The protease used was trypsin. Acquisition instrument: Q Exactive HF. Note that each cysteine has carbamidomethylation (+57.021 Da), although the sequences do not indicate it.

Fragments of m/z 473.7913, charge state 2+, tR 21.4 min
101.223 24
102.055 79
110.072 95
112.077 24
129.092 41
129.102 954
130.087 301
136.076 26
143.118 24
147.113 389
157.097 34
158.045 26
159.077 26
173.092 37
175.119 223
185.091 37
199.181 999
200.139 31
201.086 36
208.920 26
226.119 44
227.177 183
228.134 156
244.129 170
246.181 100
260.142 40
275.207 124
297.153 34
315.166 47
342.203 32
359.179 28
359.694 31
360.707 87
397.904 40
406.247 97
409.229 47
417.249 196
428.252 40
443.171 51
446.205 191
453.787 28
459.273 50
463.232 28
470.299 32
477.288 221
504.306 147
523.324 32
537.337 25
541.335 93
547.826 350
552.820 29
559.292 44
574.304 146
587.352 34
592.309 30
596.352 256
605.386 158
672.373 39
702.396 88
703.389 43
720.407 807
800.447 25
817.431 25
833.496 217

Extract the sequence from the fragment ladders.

The precursor at m/z 473.7913 with charge 2+ has a neutral mass of 945.568 Da.

y series, reading in from the C-terminus, initial value water plus a proton (19.018):
y1 147.113: +128.095 = K
y2 275.207: +128.094 = K
y3 406.247: +131.040 = M
y4 477.288: +71.041 = A
y5 605.386: +128.098 = K
y6 720.407: +115.021 = D
y7 833.496: +113.089 = L/I
Whole peptide (MH+) minus the last y ion: 113.08 = L/I

Series: b; read from: N-terminus; start: a proton (1.007):
b2 227.177: +226.170 = a gap consistent with L/I + L/I
b3 342.203: +115.026 = D
b4 470.299: +128.096 = K
b5 541.335: +71.036 = A
b6 672.373: +131.038 = M
Last b ion to MH+ minus water: 256.19 = a gap consistent with K + K

So the match is LIDKAMKK, and its mass works out to 945.568 Da. The ladders do not distinguish L from I.

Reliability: confident, 99%
Fragment assignments: y1-H2O (129.102), y1-NH3 (130.087), y1 (147.113), a2 (199.181), int(KA) (200.139), b2 (227.177), int(DK) (244.129), int(MK) (260.142), y2 (275.207), int(DKA) (315.166), b3 (342.203), y6(2+) (360.707), y3 (406.247), y7(2+) (417.249), int(IDKA) (428.252), int(DKAM) (446.205), y4-H2O (459.273), b4 (470.299), y4 (477.288), b5-H2O (523.324), b5 (541.335), y5 (605.386), b6 (672.373), y6-H2O (702.396), y6-NH3 (703.389), y6 (720.407), y7 (833.496)